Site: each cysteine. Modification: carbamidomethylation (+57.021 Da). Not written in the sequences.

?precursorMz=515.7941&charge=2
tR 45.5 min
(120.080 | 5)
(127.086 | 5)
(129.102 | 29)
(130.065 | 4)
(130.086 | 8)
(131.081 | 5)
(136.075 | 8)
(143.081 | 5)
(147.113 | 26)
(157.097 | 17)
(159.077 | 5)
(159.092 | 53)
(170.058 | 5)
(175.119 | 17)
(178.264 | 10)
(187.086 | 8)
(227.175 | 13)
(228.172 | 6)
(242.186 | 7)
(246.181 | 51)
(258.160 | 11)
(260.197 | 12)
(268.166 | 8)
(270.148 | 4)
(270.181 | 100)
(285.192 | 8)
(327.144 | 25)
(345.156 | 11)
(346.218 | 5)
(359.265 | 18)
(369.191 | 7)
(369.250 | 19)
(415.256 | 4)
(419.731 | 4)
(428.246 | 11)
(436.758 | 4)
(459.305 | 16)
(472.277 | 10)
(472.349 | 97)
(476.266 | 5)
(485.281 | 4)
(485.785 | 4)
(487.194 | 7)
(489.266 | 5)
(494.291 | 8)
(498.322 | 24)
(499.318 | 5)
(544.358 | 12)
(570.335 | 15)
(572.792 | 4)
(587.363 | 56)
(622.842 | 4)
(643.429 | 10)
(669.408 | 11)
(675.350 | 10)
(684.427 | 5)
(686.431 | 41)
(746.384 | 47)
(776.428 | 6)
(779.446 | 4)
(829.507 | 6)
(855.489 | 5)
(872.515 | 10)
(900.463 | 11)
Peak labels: 175.119 is y1 +R, 346.218 is y2 +K[+43.0058], 459.305 is y3 +L, 587.363 is y4 +Q, 686.431 is y5 +V, 872.515 is y6 +W, 436.758 is y6^2, 159.077 is b2 +GT, 345.156 is b3 +W, 570.335 is y4-NH3, 669.408 is y5-NH3, 855.489 is y6-NH3, 428.246 is y6-NH3^2, 327.144 is b3-H2O, 419.731 is b7-H2O^2, 131.081 is a2, 159.092 is imm W
Possible peptides:
1. GTWVQLK[+43.0058]R 0.90
Mods: carbamylation on K7
Formula: C46H75N15O12
Calculated mass: 1029.5720 Da
Share of listed intensity explained: 30%
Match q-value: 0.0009
Protein: Large ribosomal subunit protein eL21 (Rpl21, O09167)
Protein positions: 123-130
Precursor neutral mass: 1029.574 Da

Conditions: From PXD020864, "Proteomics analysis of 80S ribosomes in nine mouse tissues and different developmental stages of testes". The biological source of the sample is Mus musculus. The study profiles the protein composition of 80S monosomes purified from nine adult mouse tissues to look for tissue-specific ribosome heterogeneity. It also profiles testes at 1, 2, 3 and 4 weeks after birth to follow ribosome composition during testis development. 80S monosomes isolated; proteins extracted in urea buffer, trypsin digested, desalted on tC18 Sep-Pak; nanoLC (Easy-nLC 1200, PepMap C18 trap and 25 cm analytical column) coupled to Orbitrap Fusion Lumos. Experimental condition: material: kidney; time: adult; extract: 80S ribosome (monosome) proteins. Digestion enzyme: trypsin. MS instrument: Orbitrap Fusion Lumos | fragmentation: HCD.